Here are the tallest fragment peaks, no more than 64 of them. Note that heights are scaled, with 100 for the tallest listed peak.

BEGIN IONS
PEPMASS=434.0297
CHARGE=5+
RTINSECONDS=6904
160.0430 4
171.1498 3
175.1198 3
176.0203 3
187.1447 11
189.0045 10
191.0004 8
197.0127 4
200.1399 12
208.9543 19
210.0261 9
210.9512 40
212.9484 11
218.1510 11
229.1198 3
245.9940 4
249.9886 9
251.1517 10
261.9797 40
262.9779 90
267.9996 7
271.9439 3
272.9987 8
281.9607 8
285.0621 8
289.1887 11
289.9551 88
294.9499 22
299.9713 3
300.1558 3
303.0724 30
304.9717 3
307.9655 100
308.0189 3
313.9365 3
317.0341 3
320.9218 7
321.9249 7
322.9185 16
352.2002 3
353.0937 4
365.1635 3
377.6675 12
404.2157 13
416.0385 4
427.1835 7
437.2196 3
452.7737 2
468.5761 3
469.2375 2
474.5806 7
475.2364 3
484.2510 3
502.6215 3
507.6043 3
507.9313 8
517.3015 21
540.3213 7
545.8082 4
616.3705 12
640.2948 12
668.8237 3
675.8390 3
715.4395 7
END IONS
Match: TLHTDEGAHFDKVVVLDAAK [90%]
Modified residues: none; Precursor error: +0.2 ppm; Bond coverage: 7 of 19; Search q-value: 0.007; Measured neutral mass: 2165.112 Da
Peak assignments:
187.1447  a2
200.1399  y2-H2O
218.1510  y2
289.1887  y3
352.2002  b3
404.2157  y4
517.3015  y5
616.3705  y6
715.4395  y7

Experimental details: enzyme=trypsin. Instrument used: Q Exactive.